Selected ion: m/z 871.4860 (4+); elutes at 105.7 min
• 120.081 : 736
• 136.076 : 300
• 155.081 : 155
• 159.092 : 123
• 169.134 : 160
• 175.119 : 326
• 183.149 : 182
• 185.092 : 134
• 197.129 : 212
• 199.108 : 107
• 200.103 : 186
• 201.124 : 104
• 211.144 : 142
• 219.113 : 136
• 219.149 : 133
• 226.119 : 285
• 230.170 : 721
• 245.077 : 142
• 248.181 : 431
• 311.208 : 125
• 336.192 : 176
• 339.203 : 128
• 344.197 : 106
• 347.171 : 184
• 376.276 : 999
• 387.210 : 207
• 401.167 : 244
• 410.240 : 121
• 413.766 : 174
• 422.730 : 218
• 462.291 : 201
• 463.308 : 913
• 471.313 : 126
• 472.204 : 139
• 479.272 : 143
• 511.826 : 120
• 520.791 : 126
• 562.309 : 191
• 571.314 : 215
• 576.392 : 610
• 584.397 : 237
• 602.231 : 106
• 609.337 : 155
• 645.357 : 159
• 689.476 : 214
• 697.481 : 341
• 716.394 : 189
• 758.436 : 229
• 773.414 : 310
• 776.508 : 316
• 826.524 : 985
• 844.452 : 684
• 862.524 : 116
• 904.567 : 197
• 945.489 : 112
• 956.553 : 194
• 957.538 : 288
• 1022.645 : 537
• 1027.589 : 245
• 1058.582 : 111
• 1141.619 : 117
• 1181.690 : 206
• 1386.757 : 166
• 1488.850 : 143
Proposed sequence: (tmt)-WASAAGALTTLNPGAIAAQPTSDAIQSLLSK(tmt)
Estimated confidence: very likely
Also possible: none close
Modified residues: a TMT 6/10/11-plex tag on the N-terminus and a TMT 6/10/11-plex tag on K31
Error: -1.1 ppm
Matched intensity: 45%
Protein: Fructokinase (Synpcc7942_0116, Q31S21)
Protein's organism: Synechococcus elongatus
What each peak is:
• 120.081 : 736 = n/a
• 136.076 : 300 = n/a
• 155.081 : 155 = n/a
• 159.092 : 123 = imm(W)
• 169.134 : 160 = n/a
• 175.119 : 326 = n/a
• 183.149 : 182 = n/a
• 185.092 : 134 = n/a
• 197.129 : 212 = n/a
• 199.108 : 107 = n/a
• 200.103 : 186 = internal AAG
• 201.124 : 104 = n/a
• 211.144 : 142 = n/a
• 219.113 : 136 = n/a
• 219.149 : 133 = n/a
• 226.119 : 285 = internal PGA
• 230.170 : 721 = cleaved tag
• 245.077 : 142 = n/a
• 248.181 : 431 = n/a
• 311.208 : 125 = n/a
• 336.192 : 176 = n/a
• 339.203 : 128 = internal PGAI
• 344.197 : 106 = n/a
• 347.171 : 184 = n/a
• 376.276 : 999 = y1
• 387.210 : 207 = n/a
• 401.167 : 244 = internal PTSD
• 410.240 : 121 = internal PGAIA
• 413.766 : 174 = n/a
• 422.730 : 218 = n/a
• 462.291 : 201 = n/a
• 463.308 : 913 = y2
• 471.313 : 126 = n/a
• 472.204 : 139 = internal PTSDA
• 479.272 : 143 = n/a
• 511.826 : 120 = n/a
• 520.791 : 126 = n/a
• 562.309 : 191 = n/a
• 571.314 : 215 = n/a
• 576.392 : 610 = y3
• 584.397 : 237 = n/a
• 602.231 : 106 = n/a
• 609.337 : 155 = n/a
• 645.357 : 159 = b4
• 689.476 : 214 = y4
• 697.481 : 341 = n/a
• 716.394 : 189 = b5
• 758.436 : 229 = n/a
• 773.414 : 310 = b6
• 776.508 : 316 = y5
• 826.524 : 985 = n/a
• 844.452 : 684 = b7
• 862.524 : 116 = n/a
• 904.567 : 197 = y6
• 945.489 : 112 = n/a
• 956.553 : 194 = n/a
• 957.538 : 288 = b8
• 1022.645 : 537 = n/a
• 1027.589 : 245 = n/a
• 1058.582 : 111 = b9
• 1141.619 : 117 = b10-H2O
• 1181.690 : 206 = n/a
• 1386.757 : 166 = b12
• 1488.850 : 143 = y12

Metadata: The sample was taken from Synechococcus elongatus PCC 7942 = FACHB-805. Experimental condition: strain: PCC 7942. The sample was digested using trypsin. Mass spectrometer used: Q Exactive HF.